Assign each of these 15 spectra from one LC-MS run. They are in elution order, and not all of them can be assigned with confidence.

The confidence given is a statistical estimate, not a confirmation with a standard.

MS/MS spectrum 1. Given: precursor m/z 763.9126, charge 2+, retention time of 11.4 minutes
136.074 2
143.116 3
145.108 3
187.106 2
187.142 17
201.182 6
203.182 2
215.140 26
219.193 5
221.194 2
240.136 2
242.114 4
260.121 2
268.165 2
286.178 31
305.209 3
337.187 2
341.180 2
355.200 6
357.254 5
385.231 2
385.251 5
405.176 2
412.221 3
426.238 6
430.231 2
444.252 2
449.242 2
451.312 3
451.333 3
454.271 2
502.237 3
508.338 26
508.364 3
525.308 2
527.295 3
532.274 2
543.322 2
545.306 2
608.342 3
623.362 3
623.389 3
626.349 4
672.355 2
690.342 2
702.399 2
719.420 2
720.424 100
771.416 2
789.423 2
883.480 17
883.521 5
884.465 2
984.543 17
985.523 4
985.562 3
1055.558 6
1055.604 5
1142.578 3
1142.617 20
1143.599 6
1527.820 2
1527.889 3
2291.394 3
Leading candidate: TLAVSATYPDGK[+304.2054]
Certainty: near certain
Protein: Lectin (Ahy_B09g098987, A0A444XSL0)
Peak assignments: 136.074 imm Y, 187.142 a2+, 215.140 b2+, 268.165 b3-H2O+, 286.178 b3+, 357.254 a4+, 385.251 b4+, 451.312 y1+, 454.271 b5-H2O+, 508.338 y2+, 525.308 b6-H2O+, 543.322 b6+, 623.362 y3+, 626.349 b7-H2O+, 702.399 y4-H2O+, 720.424 y4+, 789.423 b8-H2O+, 883.480 y5+, 984.543 y6+, 1055.558 y7+, 1142.617 y8+

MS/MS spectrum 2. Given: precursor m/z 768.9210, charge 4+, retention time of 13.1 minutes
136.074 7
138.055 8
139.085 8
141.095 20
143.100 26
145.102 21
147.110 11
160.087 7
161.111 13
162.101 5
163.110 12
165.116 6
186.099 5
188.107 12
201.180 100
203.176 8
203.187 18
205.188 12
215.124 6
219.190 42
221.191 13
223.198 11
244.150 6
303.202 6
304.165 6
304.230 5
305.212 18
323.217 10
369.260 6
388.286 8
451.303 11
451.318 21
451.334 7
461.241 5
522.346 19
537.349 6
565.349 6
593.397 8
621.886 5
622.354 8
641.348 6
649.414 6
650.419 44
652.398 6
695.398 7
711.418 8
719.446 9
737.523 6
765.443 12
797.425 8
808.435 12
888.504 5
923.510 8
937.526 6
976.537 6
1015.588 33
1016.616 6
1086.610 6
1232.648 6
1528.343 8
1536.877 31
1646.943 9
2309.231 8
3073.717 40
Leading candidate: [+304.2054]-K[+304.2054]YDLNFK[+304.2054]EENNN[+0.9840]GAAK[+304.2054]
Certainty: near certain
Peak assignments: 136.074 imm Y, 305.212 whole tag, 369.260 b1++, 451.318 y1+, 522.346 y2+, 593.397 y3+, 650.419 y4+, 695.398 b6++, 737.523 b1+, 765.443 y5+, 808.435 b12+++, 1015.588 b3+

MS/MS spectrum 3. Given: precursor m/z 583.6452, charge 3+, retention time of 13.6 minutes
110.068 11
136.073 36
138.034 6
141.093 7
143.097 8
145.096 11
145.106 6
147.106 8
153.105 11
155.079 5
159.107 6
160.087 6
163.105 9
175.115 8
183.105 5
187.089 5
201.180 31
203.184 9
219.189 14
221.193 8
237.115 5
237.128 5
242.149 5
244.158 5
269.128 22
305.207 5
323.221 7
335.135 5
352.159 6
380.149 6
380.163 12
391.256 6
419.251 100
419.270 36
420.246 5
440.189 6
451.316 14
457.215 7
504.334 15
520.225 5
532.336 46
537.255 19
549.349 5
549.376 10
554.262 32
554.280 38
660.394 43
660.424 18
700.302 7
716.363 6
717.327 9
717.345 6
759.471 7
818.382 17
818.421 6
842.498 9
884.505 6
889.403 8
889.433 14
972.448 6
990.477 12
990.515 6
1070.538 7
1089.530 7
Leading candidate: [+304.2054]-NLQVTATYPD[-18.0106]GQR
Certainty: very likely
Peak assignments: 136.073 imm Y, 175.115 y1+, 242.149 LQ internal, 269.128 y5-NH3++, 391.256 a1+, 419.251 b1+, 440.189 y4-NH3+, 457.215 y4+, 504.334 a2+, 532.336 b2+, 554.262 y5+, 660.394 b3+, 700.302 y6-NH3+, 717.327 y6+, 759.471 b4+, 818.382 y7+, 842.498 b5-H2O+, 889.403 y8+, 972.448 y9-H2O+, 990.477 y9+, 1089.530 y10+

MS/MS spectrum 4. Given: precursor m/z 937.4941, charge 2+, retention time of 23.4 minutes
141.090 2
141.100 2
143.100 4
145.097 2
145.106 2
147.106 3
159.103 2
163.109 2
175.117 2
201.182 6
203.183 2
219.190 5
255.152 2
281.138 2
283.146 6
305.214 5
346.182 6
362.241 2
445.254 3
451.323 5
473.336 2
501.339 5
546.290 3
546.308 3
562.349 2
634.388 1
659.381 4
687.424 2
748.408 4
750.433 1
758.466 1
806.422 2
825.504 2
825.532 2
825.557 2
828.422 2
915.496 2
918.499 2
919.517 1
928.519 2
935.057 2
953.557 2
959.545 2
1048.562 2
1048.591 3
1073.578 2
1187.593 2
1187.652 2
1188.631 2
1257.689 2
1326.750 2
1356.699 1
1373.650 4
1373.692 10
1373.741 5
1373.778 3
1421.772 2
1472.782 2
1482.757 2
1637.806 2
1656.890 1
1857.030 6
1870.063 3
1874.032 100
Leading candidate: [+304.2054]-PVWNNNSVLTVGNR
Certainty: near certain
Protein: Catalase (Ahy_A08g037744, A0A445BRP0)
Peak assignments: 175.117 y1+, 305.214 whole tag, 346.182 y3+, 445.254 y4+, 473.336 a2+, 501.339 b2+, 546.308 y5+, 659.381 y6+, 687.424 b3+, 758.466 y7+, 915.496 b5+, 928.519 prec-H2O++, 959.545 y9+, 1073.578 y10+, 1187.593 y11+, 1356.699 y12-NH3+, 1373.692 y12+, 1472.782 y13+, 1874.032 prec+

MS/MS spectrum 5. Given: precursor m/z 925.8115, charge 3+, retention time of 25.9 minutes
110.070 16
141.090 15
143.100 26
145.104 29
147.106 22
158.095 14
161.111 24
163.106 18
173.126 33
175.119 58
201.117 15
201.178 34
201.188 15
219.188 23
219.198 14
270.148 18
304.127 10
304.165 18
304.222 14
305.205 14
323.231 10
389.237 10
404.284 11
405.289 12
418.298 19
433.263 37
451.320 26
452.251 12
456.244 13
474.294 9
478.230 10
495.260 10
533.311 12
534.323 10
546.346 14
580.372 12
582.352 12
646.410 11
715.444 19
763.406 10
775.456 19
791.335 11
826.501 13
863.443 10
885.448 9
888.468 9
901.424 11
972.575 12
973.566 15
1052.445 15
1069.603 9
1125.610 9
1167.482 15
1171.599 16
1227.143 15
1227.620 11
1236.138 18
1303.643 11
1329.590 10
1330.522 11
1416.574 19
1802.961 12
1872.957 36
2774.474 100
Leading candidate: [+304.2054]-QILQN[+0.9840]LRGENESDEQGAIVTVR isolated at M+1
Certainty: long shot
Lower-ranked matches: [+304.2054]-QILQ[+0.9840]NLRGENESDEQGAIVTVR isolated at M+1, long shot; [+304.2054]-QILQ[+0.9840]NLRGEN[+0.9840]ESDEQGAIVTVR, long shot
Peak assignments under the best match: 158.095 y1-NH3+, 175.119 y1+, 433.263 b1+, 474.294 y4+, 546.346 b2+, 715.444 y7+, 1171.599 y21++, 1303.643 y12+, 1872.957 y17+

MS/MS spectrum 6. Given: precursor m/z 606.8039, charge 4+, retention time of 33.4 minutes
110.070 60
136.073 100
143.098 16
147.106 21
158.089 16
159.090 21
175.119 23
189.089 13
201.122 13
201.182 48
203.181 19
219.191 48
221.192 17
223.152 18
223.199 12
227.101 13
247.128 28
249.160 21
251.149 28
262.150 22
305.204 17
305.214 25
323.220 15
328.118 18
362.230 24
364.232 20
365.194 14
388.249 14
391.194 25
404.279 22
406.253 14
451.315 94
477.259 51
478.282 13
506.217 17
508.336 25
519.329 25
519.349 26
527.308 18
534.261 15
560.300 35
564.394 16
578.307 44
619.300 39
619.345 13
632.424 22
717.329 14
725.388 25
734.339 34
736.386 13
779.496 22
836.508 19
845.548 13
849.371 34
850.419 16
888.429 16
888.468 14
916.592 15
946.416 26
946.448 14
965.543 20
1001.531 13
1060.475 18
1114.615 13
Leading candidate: [+304.2054]-GDTFYIIHINPN[+0.9840]DLDESR
Certainty: very likely
Protein: UspA domain-containing protein (Ahy_A02g006994, A0A445AJS0)
Peak assignments: 110.070 imm H, 136.073 imm Y, 158.089 y1-NH3+, 175.119 y1+, 251.149 IH internal, 262.150 y2+, 305.214 whole tag, 362.230 b1+, 364.232 IIH internal, 365.194 HIN internal, 391.194 y3+, 477.259 b2+, 506.217 y4+, 560.300 b3-H2O+, 578.307 b3+, 619.300 y5+, 725.388 b4+, 734.339 y6+, 849.371 y7+, 850.419 y14++, 888.429 b5+, 946.416 y8+, 1001.531 b6+, 1060.475 y9+, 1114.615 b7+

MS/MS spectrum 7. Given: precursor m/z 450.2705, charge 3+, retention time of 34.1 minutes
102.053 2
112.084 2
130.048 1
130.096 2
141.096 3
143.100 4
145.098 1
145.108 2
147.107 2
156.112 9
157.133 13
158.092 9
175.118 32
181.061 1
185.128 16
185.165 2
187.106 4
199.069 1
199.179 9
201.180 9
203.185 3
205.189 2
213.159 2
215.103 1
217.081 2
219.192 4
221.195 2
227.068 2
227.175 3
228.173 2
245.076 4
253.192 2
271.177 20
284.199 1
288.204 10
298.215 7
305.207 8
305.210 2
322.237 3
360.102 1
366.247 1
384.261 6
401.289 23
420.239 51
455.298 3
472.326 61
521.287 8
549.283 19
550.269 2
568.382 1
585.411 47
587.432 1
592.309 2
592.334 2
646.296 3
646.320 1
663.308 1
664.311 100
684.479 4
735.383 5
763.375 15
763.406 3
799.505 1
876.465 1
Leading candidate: [+304.2054]-DEEIRLLR isolated at M+1
Certainty: near certain
Peak assignments: 102.053 imm E, 158.092 y1-NH3+, 175.118 y1+, 271.177 y2-NH3+, 288.204 y2+, 305.210 whole tag, 384.261 y3-NH3+, 401.289 y3+, 420.239 b1+, 521.287 a2+, 549.283 b2+, 799.505 y6+

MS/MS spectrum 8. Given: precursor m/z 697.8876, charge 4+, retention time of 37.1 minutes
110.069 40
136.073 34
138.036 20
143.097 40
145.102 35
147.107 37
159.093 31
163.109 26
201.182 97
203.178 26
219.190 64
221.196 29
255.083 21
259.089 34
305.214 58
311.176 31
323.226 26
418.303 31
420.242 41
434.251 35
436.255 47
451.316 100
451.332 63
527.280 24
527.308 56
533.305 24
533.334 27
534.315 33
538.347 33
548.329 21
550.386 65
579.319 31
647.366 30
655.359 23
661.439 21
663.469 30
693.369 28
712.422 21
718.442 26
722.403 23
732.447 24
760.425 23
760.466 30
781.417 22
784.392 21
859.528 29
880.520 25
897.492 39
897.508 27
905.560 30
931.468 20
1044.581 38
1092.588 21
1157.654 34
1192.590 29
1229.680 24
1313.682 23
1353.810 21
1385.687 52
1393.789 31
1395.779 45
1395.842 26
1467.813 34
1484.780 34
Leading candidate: [+304.2054]-MPNIHFLPVNISNTGGQIVK[+304.2054] isolated at M+1
Certainty: toss-up
Lower-ranked matches: [+304.2054]-MPNIHFLPVNISN[+0.9840]TGGQIVK[+304.2054], toss-up; [+304.2054]-MPNIHFLPVN[+0.9840]ISNTGGQIVK[+304.2054], long shot
Either deamidation, or the instrument picked a heavier isotope.
Peak assignments under the best match: 110.069 imm H, 305.214 whole tag, 436.255 b1+, 451.316 y1+, 533.305 b2+, 550.386 y2+, 579.319 b7++, 663.469 y3+, 722.403 PNIHFL internal, 760.425 b4+, 897.492 b5+, 905.560 y6+, 1044.581 b6+, 1157.654 b7+, 1467.813 b10+

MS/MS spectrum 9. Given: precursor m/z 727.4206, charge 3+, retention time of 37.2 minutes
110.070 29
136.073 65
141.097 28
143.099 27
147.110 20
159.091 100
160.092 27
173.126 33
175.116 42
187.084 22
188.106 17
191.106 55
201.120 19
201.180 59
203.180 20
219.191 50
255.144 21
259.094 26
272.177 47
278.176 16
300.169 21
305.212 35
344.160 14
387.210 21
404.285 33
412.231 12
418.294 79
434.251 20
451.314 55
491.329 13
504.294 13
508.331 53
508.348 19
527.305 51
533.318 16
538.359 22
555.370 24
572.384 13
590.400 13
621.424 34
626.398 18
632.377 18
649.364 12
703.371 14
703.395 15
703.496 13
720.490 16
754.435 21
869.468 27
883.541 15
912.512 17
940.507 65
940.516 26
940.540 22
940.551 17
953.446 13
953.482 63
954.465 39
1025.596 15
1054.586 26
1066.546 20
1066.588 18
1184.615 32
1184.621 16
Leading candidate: [+304.2054]-LHAQN[+0.9840]AIMLYVLGK[+304.2054]
Certainty: very likely
Lower-ranked matches: [+304.2054]-LHAQ[+0.9840]NAIMLYVLGK[+304.2054], long shot
Localization is not certain.
Protein: ornithine carbamoyltransferase (Ahy_B06g086135, A0A444YWV9)
Peak assignments under the best match: 110.070 imm H, 305.212 whole tag, 418.294 b1+, 451.314 y1+, 508.348 y2+, 527.305 b7++, 621.424 y3+, 626.398 b3+, 649.364 b9++, 720.490 y4+, 869.468 b5+, 883.541 y5+, 912.512 a6+, 940.516 b6+, 1184.621 b8+

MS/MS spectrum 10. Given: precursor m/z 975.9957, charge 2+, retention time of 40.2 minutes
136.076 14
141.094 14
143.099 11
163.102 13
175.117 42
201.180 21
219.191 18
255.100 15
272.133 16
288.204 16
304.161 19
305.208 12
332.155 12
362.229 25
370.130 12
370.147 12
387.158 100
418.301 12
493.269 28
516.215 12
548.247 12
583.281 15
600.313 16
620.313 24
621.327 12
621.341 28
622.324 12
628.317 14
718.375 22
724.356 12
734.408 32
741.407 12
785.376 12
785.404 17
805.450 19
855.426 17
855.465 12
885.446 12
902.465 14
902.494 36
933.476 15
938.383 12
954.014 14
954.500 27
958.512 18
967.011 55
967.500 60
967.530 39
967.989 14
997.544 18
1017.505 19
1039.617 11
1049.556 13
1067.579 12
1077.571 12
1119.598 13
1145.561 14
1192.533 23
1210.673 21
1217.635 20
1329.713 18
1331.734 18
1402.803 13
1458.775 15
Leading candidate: [+304.2054]-GMQIAQDALVAMNQR isolated at M+1
Certainty: near certain
Peak assignments: 175.117 y1+, 305.208 whole tag, 362.229 b1+, 493.269 b2+, 548.247 y4+, 621.327 b3+, 718.375 y6+, 734.408 b4+, 805.450 b5+, 885.446 y8-NH3+, 902.494 y8+, 967.011 prec-NH3++, 1017.505 y9+, 1119.598 b8+, 1145.561 y10+, 1329.713 y12+, 1331.734 b10+

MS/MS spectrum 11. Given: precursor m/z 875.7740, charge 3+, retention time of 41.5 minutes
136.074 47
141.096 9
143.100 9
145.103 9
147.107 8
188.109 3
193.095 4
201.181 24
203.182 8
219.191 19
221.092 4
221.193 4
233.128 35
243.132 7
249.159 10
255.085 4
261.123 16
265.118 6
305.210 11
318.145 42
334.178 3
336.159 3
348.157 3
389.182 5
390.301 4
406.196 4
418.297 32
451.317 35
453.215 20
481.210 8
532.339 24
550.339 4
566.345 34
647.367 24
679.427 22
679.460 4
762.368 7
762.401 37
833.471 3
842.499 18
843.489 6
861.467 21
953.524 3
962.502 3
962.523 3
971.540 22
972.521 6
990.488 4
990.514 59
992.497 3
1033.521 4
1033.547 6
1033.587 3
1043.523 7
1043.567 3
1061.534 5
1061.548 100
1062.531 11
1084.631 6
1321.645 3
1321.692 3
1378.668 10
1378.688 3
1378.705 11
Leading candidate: [+304.2054]-INN[+0.9840]DVEAPYGYIEYLDK[+304.2054]
Certainty: very likely
Peak assignments: 136.074 imm Y, 221.092 YG internal, 233.128 PY-CO internal, 261.123 PY internal, 318.145 PYG internal, 334.178 GYI internal, 389.182 APYG internal, 390.301 a1+, 418.297 b1+, 451.317 y1+, 481.210 PYGY internal, 532.339 b2+, 566.345 y2+, 647.367 b3+, 679.427 y3+, 762.401 b4+, 833.471 a5+, 842.499 y4+, 861.467 b5+, 953.524 y5-H2O+, 971.540 y5+, 990.514 b6+, 1033.547 a7+, 1043.523 b7-H2O+, 1061.548 b7+, 1084.631 y6+, 1321.645 b9+, 1378.688 b10+

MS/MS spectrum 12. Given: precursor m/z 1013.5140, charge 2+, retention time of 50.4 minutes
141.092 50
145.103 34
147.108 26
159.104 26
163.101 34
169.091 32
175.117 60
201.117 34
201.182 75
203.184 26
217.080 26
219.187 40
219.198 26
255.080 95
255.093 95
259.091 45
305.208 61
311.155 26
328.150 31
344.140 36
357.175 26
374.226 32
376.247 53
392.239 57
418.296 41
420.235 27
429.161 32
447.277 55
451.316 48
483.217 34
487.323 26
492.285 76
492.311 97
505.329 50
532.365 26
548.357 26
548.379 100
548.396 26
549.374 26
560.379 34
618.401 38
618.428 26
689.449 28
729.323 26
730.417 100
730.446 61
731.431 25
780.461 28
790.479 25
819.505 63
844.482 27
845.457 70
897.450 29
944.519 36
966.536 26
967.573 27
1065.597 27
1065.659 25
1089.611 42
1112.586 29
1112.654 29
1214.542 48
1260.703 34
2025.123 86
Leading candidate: [+304.2054]-SILAGLDLNC[+57.0215]GN[+0.9840]FLGR isolated at M+1
Certainty: long shot
Lower-ranked matches: [+304.2054]-SILAGLDLN[+0.9840]C[+57.0215]GN[+0.9840]FLGR, long shot
Either deamidation, or the instrument picked a heavier isotope.
Peak assignments under the best match: 175.117 y1+, 305.208 whole tag, 392.239 b1+, 487.323 b2-H2O+, 492.285 y4+, 505.329 b2+, 618.401 b3+, 689.449 b4+

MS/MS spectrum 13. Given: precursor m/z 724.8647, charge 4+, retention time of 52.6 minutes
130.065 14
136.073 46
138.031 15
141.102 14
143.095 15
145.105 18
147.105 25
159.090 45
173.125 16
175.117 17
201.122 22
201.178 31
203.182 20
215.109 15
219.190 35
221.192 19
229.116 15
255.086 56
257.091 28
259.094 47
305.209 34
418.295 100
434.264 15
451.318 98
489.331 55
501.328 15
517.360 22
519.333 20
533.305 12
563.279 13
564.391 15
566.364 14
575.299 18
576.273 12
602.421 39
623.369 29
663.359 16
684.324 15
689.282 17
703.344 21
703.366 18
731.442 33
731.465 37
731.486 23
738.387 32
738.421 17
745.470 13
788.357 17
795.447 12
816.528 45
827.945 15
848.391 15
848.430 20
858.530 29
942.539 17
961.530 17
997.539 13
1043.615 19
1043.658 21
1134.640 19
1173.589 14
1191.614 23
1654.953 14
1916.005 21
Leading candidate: [+304.2054]-IALEPTDM[+15.9949]VEVYFESLDGDK[+304.2054] isolated at M+1
Certainty: very likely
Peak assignments: 136.073 imm Y, 305.209 whole tag, 418.295 b1+, 451.318 y1+, 489.331 b2+, 602.421 b3+, 623.369 y3+, 689.282 PTDM[+15.9949]VE internal, 731.465 b4+, 738.387 y4+, 1191.614 b8+

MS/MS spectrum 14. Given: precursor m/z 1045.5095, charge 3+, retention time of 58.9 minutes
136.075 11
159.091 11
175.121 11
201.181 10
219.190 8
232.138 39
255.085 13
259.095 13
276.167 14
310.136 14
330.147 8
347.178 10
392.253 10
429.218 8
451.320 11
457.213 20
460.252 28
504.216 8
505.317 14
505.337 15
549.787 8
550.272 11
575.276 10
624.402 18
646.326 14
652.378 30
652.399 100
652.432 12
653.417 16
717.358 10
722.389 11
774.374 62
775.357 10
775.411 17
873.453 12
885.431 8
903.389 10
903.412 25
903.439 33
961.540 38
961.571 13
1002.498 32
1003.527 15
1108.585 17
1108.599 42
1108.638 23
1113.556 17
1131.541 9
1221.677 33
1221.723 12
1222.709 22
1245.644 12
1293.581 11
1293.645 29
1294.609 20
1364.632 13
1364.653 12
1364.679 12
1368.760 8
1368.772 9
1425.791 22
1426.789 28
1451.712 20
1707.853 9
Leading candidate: [+304.2054]-SLFPPDFLFGVGTSAYQ[+0.9840]VEGAADIDGR
Certainty: toss-up
Peak assignments: 136.075 imm Y, 175.121 y1+, 232.138 y2+, 330.147 y3-NH3+, 392.253 b1+, 457.213 FPPD internal, 460.252 y4+, 505.337 b2+, 575.276 y5+, 624.402 a3+, 646.326 y6+, 652.399 b3+, 717.358 y7+, 774.374 y8+, 903.412 y9+, 961.540 b6+, 1002.498 y10+, 1108.599 b7+, 1131.541 y11+, 1221.677 b8+, 1294.609 y12+, 1368.760 b9+, 1425.791 b10+, 1426.789 b10+ iso1

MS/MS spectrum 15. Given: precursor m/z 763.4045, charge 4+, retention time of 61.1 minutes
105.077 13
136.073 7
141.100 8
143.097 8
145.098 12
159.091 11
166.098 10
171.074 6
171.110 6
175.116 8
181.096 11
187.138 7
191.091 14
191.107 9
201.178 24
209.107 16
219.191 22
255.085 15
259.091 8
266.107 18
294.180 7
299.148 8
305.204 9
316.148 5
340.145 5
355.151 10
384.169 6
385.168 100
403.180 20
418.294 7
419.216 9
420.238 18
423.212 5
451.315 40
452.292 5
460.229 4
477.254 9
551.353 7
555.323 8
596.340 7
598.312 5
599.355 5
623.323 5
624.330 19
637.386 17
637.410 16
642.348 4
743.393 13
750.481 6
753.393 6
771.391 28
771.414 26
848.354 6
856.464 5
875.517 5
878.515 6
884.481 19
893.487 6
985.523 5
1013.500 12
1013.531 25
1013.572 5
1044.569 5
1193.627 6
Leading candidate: [+304.2054]-N[+0.9840]GFFIEPTIITDVTTSMQIWK[+304.2054]
Certainty: very likely
Peak assignments: 159.091 imm W, 316.148 TDV internal, 420.238 b1+, 451.315 y1+, 460.229 b2-NH3+, 477.254 b2+, 596.340 a3+, 624.330 b3+, 637.386 y2+, 750.481 y3+, 753.393 b4-H2O+, 771.391 b4+, 884.481 b5+, 985.523 a6+, 1013.531 b6+, 1193.627 b8-H2O+

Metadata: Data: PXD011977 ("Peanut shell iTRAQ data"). The sample analysed here came from Arachis hypogaea. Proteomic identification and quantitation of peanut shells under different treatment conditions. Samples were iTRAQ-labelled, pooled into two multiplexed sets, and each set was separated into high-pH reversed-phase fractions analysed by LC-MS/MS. Enzymatic digestion was performed using trypsin. The data come from TripleTOF 5600.